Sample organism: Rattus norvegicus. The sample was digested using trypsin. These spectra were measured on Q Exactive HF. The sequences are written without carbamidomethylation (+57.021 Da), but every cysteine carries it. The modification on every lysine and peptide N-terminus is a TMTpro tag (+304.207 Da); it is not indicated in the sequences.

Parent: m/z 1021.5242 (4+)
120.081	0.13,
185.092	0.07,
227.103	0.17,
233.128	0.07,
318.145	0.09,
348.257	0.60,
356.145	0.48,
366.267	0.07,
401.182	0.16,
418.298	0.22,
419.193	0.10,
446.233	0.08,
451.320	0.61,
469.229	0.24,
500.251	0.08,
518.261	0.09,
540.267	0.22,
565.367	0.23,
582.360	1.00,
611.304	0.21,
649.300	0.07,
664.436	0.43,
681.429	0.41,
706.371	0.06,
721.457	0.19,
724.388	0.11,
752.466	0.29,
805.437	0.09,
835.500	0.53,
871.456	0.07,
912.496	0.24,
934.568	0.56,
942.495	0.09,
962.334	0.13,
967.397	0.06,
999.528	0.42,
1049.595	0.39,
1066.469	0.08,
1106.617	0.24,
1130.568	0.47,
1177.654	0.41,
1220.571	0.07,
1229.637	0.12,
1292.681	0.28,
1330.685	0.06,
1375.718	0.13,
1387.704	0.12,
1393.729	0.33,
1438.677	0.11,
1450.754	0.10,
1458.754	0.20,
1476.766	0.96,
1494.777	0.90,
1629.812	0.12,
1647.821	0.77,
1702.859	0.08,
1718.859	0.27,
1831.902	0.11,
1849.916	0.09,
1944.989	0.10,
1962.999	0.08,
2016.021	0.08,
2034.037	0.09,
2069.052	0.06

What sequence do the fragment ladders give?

Precursor m/z 1021.5242, charge 4+, neutral mass 4082.068 Da.

Reading from the C-terminal end, the y series starts at water plus a proton (19.018):
y1 451.320: +432.302 = K(+304.21)
y2 582.360: +131.040 = M
y3 681.429: +99.069 = V
y4 752.466: +71.037 = A
y5 912.496: +160.030 = C(+57.02)
y6 999.528: +87.032 = S
y7 1130.568: +131.040 = M
y8 1229.637: +99.069 = V
y9 1330.685: +101.048 = T
y10 1387.704: +57.019 = G
y12 1647.821: +260.117 = a gap that may be L/I + M(+15.99), or P + Y (this step gives no order)
y13 1718.859: +71.038 = A
From: last y ion; to: whole peptide (MH+); difference: 2364.22 = a gap (residues unknown)

Start at 1.007 (a proton) and follow the b series from the N-terminus:
b1 418.298: +417.291 = L/I with the terminal +304.21
b2 565.367: +147.069 = F
b3 664.436: +99.069 = V
b4 721.457: +57.021 = G
b5 835.500: +114.043 = N
b6 934.568: +99.068 = V
b7 1049.595: +115.027 = D
b8 1106.617: +57.022 = G
b9 1177.654: +71.037 = A
b10 1292.681: +115.027 = D
b11 1393.729: +101.048 = T
b12 1494.777: +101.048 = T
b ion 1849.916: +355.139 = a gap (residues unknown)
b ion 1962.999: +113.083 = L/I
b ion 2034.037: +71.038 = A

b 2034.037 plus y 1718.859 differs from the neutral mass plus two protons by 331.19 = a gap (residues unknown)

That gives LFVGNVDGADTT[355.139 Da]LA[331.19 Da]A[260.117 Da]GTVMSCAVMK; these steps do not settle the rest. Read L as L or I.

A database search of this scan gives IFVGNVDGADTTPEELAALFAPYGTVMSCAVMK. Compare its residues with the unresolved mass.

355.139: PEE, 355.138 by calculation
331.19: ALF, 331.190 by calculation
260.117: PY, 260.116 by calculation
Peptide mass: 4082.070 Da (calculated).

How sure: 0.99
Peaks accounted for:
120.081: imm F
227.103: int. PE
318.145: int. PYG
356.145: int. PEE
418.298: b1
419.193: int. PYGT
451.320: y1
469.229: int. PEEL
518.261: int. PYGTV
540.267: int. PEELA
565.367: b2
582.360: y2
611.304: int. PEELAA
649.300: int. PYGTVM
664.436: b3
681.429: y3
721.457: b4
752.466: y4
835.500: b5
912.496: y5
934.568: b6
999.528: y6
1049.595: b7
1106.617: b8
1130.568: y7
1177.654: b9
1229.637: y8
1292.681: b10
1330.685: y9
1375.718: b11-H2O
1387.704: y10
1393.729: b11
1476.766: b12-H2O
1494.777: b12
1629.812: y12-H2O
1647.821: y12
1702.859: b14-H2O
1718.859: y13
1831.902: b15-H2O
1849.916: b15
1944.989: b16-H2O
1962.999: b16
2016.021: b17-H2O
2034.037: b17